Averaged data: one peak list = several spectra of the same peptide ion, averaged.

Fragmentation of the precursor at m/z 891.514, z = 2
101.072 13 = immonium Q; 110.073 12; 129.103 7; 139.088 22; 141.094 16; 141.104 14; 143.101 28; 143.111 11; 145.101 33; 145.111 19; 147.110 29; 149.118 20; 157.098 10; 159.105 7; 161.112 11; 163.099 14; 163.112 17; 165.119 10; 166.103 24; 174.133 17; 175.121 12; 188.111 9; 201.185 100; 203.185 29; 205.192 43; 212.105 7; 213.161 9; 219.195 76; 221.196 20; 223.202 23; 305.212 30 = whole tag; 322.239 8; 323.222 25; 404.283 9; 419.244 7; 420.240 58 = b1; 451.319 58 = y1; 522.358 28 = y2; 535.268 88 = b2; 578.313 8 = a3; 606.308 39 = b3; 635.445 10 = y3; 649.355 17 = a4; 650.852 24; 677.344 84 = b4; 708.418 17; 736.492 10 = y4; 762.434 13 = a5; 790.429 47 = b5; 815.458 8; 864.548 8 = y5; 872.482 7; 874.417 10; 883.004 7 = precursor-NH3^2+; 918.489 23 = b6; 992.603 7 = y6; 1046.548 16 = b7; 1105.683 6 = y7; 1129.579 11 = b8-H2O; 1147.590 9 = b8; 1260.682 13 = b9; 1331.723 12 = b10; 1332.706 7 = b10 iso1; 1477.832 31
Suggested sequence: [iTRAQ8plex]-DDAAIQQTLAK[iTRAQ8plex] - very high
Modifications: an iTRAQ 8-plex tag on the N-terminus and an iTRAQ 8-plex tag on K11 | Calculated mass: 1781.0144 Da | Protein: Thiol:disulfide interchange protein DsbC (dsbC, P0AEG6) | Position in protein: 21-31 | Species: Escherichia coli

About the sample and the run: The sample comes from Escherichia coli. Method used for fragmentation: HCD.